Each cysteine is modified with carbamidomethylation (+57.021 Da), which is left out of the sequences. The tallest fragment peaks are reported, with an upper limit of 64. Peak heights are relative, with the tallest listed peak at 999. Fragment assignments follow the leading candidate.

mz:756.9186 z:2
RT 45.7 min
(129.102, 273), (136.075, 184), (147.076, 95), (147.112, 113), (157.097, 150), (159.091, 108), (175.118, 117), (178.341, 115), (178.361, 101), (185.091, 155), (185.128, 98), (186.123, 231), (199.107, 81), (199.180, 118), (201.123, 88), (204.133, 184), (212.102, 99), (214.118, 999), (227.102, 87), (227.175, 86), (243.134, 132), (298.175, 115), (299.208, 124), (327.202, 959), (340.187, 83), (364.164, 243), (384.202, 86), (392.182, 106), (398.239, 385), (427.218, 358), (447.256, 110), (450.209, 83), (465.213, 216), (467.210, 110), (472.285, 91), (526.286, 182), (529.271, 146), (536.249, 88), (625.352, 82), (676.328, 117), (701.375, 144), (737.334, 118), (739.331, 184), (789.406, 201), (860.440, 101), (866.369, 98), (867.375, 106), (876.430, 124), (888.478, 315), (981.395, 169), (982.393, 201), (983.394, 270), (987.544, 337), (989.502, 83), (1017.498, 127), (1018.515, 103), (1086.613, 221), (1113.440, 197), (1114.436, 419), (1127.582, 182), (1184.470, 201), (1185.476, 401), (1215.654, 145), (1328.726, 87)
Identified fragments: 175.118 = y1 +R | 987.544 = y8 | 1215.654 = y10 +VE | 201.123 = b2 +SL | 298.175 = b3 +P | 526.286 = b5 +VE
Peptide: SLPVELQEEILSR
Confidence in the match: 70%
Other candidates: SLPEVLQEEILSR 20%

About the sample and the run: Species of origin: Arabidopsis thaliana. Sample conditions: material: whole seedlings; time: 11 days old. Protease for the digest: trypsin. Instrument: Orbitrap Fusion Lumos (fragmentation by HCD).